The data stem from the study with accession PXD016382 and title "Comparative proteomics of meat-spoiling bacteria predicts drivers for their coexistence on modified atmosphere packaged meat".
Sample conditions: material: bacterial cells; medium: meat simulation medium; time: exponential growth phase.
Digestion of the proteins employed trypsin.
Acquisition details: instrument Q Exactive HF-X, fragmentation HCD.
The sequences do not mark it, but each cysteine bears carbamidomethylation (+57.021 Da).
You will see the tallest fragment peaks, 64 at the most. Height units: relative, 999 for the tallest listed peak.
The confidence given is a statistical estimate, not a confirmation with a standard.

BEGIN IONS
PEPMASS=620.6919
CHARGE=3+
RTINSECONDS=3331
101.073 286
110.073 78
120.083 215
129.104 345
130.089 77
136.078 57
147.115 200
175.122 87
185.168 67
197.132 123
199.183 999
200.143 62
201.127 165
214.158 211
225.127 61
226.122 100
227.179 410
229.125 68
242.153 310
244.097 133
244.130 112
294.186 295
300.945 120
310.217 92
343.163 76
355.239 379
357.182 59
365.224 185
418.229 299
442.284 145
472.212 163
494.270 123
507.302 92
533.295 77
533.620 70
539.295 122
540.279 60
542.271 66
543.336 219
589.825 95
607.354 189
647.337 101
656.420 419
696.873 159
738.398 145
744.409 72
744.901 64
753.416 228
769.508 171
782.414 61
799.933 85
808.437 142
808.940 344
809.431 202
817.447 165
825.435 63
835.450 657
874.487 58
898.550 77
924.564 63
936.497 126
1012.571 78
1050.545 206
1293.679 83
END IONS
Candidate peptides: {"LLQIVDKNTPMLEAFK": "99%"}
Mods: none; Formula: C85H142N20O24S; Precursor mass error: +16.8 ppm; Intensity explained: 67%; Cleavages seen: 14 of 15; Protein match: Cell division protein FtsZ (ftsZ, A0A1D2K4K9); Species: Brochothrix thermosphacta; Order taken from the database: none
Matched peaks: [(147.115, "y1"), (294.186, "y2"), (365.224, "y3"), (494.270, "y4"), (607.354, "y5"), (738.398, "y6"), (835.450, "y7"), (418.229, "y7(2+)"), (936.497, "y8"), (1050.545, "y9"), (589.825, "y10(2+)"), (1293.679, "y11"), (647.337, "y11(2+)"), (696.873, "y12(2+)"), (753.416, "y13(2+)"), (817.447, "y14(2+)"), (227.179, "b2"), (355.239, "b3"), (924.564, "b8"), (129.104, "y1-18"), (130.089, "y1-17"), (744.409, "y13-18(2+)"), (744.901, "y13-17(2+)"), (808.437, "y14-18(2+)"), (808.940, "y14-17(2+)"), (199.183, "a2"), (214.158, "internal LQ-28"), (242.153, "internal LQ"), (542.271, "internal PMLEA"), (101.073, "immonium Q"), (120.083, "immonium F")]